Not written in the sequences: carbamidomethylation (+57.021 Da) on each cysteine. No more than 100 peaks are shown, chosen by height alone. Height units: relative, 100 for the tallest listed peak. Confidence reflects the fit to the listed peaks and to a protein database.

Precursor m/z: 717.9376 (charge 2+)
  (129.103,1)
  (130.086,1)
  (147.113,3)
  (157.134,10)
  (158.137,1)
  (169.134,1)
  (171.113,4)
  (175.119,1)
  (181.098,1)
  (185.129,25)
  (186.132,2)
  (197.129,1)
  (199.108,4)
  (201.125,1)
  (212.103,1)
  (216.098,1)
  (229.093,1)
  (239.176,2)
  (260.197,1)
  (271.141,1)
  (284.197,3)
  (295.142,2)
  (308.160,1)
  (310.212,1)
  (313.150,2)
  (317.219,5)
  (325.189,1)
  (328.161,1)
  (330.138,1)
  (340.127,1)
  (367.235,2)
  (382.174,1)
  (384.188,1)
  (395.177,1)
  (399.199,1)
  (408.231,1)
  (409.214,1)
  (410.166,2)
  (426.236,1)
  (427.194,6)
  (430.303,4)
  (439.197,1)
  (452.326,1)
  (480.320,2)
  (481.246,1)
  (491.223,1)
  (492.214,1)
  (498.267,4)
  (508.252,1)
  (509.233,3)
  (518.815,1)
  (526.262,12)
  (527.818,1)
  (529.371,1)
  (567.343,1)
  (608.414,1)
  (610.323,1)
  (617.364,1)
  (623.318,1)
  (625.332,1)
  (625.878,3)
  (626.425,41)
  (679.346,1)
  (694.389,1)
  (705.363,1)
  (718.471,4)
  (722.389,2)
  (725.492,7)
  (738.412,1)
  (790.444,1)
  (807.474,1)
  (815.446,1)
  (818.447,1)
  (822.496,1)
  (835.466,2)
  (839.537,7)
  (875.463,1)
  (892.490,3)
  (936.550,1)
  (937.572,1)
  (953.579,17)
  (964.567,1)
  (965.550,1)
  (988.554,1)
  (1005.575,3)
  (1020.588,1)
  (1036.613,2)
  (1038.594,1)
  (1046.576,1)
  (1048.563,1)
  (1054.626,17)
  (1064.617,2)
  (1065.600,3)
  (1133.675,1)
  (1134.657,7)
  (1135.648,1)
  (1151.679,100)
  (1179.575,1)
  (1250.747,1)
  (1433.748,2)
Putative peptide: ALVPTNNVPVLGIK, probability 99%
PTMs: none; Formula: C66H115N17O18; Theoretical neutral mass: 1433.8606 Da; Precursor mass error: +0.0 ppm; Intensity explained: 85%; Cleavages seen: 12 of 13; Protein: non-specific serine/threonine protein kinase (LOC113507599, A0A7E5WZD4); Protein positions: 21-34; Protein's organism: Trichoplusia ni; Measured neutral mass: 1433.861 Da
Labelled peaks:
y11: 1151.679
y6: 626.425
b2: 185.129
y9: 953.579
y10: 1054.626
int. PTNNV: 526.262
a2: 157.134
y7: 725.492
y11-NH3: 1134.657
y8: 839.537
int. PTNN: 427.194
y3: 317.219
int. LG: 171.113
int. PT: 199.108
y4: 430.303
b3: 284.197
b10: 1005.575
y12^2: 625.878
y1: 147.113
int. PVLGI: 480.320
int. PVLG: 367.235
int. PTN: 313.150
y10-H2O: 1036.613
b2 M+1: 186.132
int. PTN-H2O: 295.142
y12: 1250.747
y11-H2O^2: 567.343
y11-H2O: 1133.675
y1-H2O: 129.103
y2: 260.197
int. NNV: 328.161
int. VP: 197.129
y1-NH3: 130.086
y9-NH3: 936.550
y10^2: 527.818
b10-NH3: 988.554
int. PT-H2O: 181.098
int. PTNNVP: 623.318
int. TN: 216.098
int. NN: 229.093
y5: 529.371
int. VP-CO: 169.134
a2 M+1: 158.137
int. LVP: 310.212
y12-NH3^2: 617.364
y10-H2O^2: 518.815

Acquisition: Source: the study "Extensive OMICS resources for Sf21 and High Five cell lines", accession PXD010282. Species in the dataset: Spodoptera frugiperda and Trichoplusia ni. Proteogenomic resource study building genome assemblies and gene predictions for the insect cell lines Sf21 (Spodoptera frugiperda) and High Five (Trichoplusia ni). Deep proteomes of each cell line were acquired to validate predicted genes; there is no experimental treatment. Experimental condition: strain: High Five; material: cells; extract: tryptic peptides, high pH reversed-phase prefractionated; method: MaxQuant Andromeda peak list, HCD FTMS. Cleaved with trypsin. The peak lists were processed by MaxQuant, which moves fragments of known charge to their 1+ m/z.